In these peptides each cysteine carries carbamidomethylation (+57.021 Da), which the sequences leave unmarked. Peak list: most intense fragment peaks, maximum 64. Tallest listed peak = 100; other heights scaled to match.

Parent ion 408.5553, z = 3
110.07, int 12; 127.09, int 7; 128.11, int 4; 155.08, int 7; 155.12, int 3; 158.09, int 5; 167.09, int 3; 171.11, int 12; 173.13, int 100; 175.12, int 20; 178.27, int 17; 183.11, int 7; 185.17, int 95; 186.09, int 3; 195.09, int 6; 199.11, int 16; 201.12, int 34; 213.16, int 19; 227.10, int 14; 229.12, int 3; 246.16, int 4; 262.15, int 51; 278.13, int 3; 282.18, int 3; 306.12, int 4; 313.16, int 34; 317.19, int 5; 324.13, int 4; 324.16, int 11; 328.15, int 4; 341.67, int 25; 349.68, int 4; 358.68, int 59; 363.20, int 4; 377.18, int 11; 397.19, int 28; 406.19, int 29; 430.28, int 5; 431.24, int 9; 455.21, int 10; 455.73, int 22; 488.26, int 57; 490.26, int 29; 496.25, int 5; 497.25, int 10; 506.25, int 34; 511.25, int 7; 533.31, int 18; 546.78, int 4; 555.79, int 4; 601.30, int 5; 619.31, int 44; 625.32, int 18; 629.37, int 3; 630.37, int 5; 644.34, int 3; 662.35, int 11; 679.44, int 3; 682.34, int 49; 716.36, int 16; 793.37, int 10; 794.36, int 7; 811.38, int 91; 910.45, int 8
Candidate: LVTVEGHGNAAR (near certain, 99%)
Modifications: none | Chemical formula: C51H86N18O17 | Monoisotopic mass: 1222.6418 Da | Matched intensity: 66% | Source protein: Protein-L-isoaspartate O-methyltransferase (pcm1, Q2K984) | Residues: 175-186 | Species: Rhizobium etli | Residues whose order the peaks leave open: none
Ions assigned:
* 173.13 = int(VT-CO)
* 185.17 = a2
* 811.38 = y8
* 488.26 = y5
* 682.34 = y7
* 201.12 = int(VT)
* 313.16 = y6 2+
* 506.25 = y10 2+
* 406.19 = y8 2+
* 397.19 = y8-H2O 2+
* 341.67 = y7 2+
* 455.73 = y9 2+
* 175.12 = y1
* 213.16 = b2
* 625.32 = y6
* 110.07 = Imm-H
* 497.25 = y10-H2O 2+
* 793.37 = y8-H2O
* 431.24 = y4
* 910.45 = y9
* 794.36 = y8-NH3
* 183.11 = int(VT-H2O)
* 195.09 = int(GH)
* 158.09 = y1-NH3
* 317.19 = y3
* 555.79 = y11 2+
* 246.16 = y2
* 546.78 = y11-H2O 2+
* 324.13 = int(EGH)
* 306.12 = int(EGH-H2O)
* 229.12 = int(VE)
* 186.09 = int(NA)
* 167.09 = int(GH-CO)
Apparently also in the isolation window: TPEIDSR/2 at m/z 409.21, with b2 199.11, y2 262.15, b3 328.15, y3 377.18, y4 490.26, y5 619.31, y6 716.36

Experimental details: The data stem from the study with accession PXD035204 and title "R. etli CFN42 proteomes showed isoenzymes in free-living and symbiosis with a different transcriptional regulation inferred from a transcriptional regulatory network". Sample source (organism): Rhizobium etli CFN 42. Conditions of this sample: strain: CFN42; material: free-living cells; setting: free-living culture; time: 6 h growth; medium: minimal medium with ammonium chloride and succinate. Peptides were generated by digestion with trypsin. Mass spectrometer: LTQ. Fragmentation method: HCD.